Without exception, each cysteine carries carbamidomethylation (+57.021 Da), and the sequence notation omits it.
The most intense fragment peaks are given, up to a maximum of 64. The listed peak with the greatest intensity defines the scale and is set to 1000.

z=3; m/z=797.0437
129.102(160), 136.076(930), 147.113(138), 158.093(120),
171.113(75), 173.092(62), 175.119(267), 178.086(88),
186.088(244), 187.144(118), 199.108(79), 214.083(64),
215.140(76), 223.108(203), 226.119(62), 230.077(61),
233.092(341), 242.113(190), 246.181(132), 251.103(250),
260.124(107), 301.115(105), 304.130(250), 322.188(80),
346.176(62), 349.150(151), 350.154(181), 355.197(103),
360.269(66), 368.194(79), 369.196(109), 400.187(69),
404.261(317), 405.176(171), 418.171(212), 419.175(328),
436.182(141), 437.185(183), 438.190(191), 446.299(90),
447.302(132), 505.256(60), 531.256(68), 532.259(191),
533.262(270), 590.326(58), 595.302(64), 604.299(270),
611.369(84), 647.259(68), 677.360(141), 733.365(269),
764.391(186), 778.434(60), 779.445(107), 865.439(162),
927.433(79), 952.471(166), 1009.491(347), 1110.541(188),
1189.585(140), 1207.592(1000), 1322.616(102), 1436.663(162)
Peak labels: 136.076 imm. Y, 158.093 y1-NH3, 171.113 int PT-CO, 173.092 int AT, 175.119 y1, 187.144 int TL-CO, 199.108 int PT, 215.140 int TL, 223.108 a2, 230.077 int ND, 233.092 b2-H2O, 242.113 int SAT-H2O, 251.103 b2, 260.124 int SAT, 304.130 b3-H2O, 404.261 y3, 405.176 b4-H2O, 590.326 y5, 604.299 y12^2+, 677.360 y6, 764.391 y7, 865.439 y8, 927.433 y19^2+, 952.471 y9, 1009.491 y10, 1110.541 y11, 1189.585 y12-H2O, 1207.592 y12, 1322.616 y13, 1436.663 y14
Assignment: YSATLSSGSVNDPTGSTSSADTKR
Confidence: confident, 99%
PTMs: none
Elemental formula: C96H157N29O42
Precursor mass error: +2.2 ppm
Intensity explained: 60%
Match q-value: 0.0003
Species: Treponema denticola
Neutral mass: 2388.109 Da
Residues whose order the peaks leave open: Y1-S2, A3-L5, S6-V10, A20-D21, T22-K23

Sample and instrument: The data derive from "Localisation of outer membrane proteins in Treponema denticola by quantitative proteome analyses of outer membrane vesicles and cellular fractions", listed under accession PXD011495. The sample is from Treponema denticola ATCC 35405. Recorded for this sample: strain: ATCC 35405. The protease here was trypsin. Instrument = Q Exactive; fragmentation = HCD.